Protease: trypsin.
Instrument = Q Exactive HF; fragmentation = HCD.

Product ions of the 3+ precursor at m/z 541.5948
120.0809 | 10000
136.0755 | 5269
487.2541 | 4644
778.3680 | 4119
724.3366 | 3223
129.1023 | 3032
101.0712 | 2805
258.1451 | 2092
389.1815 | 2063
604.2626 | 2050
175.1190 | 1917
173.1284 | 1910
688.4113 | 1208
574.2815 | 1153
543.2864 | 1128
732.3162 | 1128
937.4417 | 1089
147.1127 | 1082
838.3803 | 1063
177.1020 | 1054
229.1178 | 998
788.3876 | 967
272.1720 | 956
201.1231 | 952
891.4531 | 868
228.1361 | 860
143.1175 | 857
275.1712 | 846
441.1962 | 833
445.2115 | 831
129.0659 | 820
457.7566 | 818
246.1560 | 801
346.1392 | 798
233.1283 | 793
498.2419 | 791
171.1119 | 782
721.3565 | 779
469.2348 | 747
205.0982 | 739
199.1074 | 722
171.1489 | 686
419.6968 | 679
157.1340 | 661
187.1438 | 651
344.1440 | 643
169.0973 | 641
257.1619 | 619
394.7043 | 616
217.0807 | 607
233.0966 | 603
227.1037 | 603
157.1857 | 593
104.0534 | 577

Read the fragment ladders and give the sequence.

Neutral precursor mass: 1621.763 Da, from m/z 541.5948 at charge 3+.

y series, C-terminal end first, starting from the mass of water plus a proton (19.018):
y1 147.1127: +128.0949 = K
y2 275.1712: +128.0585 = Q
y4 487.2541: +212.0829 = a gap that could be D + P
y5 574.2815: +87.0274 = S
y6 721.3565: +147.0750 = F
y7 778.3680: +57.0115 = G
y8 891.4531: +113.0851 = L/I
Step from the final y ion to the whole peptide (MH+): 731.32 = a gap of unknown composition

Take a proton (1.007) as the start and read the b series from the N-terminus:
b2 229.1178: +228.1105 = a gap that could be D + L/I, or E + V, or M + P
b3 344.1440: +115.0262 = D
b4 441.1962: +97.0522 = P
b5 604.2626: +163.0664 = Y
b6 732.3162: +128.0536 = Q

Partial sequence: <gap 228.1105>DPYQLGFS<gap 212.0829>QK. Read L as L or I.

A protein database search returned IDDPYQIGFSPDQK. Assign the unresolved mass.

228.1105 = ID (calculated 228.111)
212.0829 = PD (calculated 212.080)
The whole peptide comes to 1621.762 Da, against 1621.763 measured.

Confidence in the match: 99%
Fragment assignments:
- 147.1127: y1
- 275.1712: y2
- 487.2541: y4
- 574.2815: y5
- 721.3565: y6
- 778.3680: y7
- 891.4531: y8
- 229.1178: b2
- 344.1440: b3
- 441.1962: b4
- 604.2626: b5
- 732.3162: b6
- 129.1023: y1-H2O
- 257.1619: y2-H2O
- 258.1451: y2-NH3
- 469.2348: y4-H2O
- 201.1231: a2
- 143.1175: internal IG-CO
- 171.1119: internal IG
- 177.1020: internal GF-CO
- 205.0982: internal GF
- 389.1815: internal PYQ
- 101.0712: immonium Q
- 120.0809: immonium F
- 136.0755: immonium Y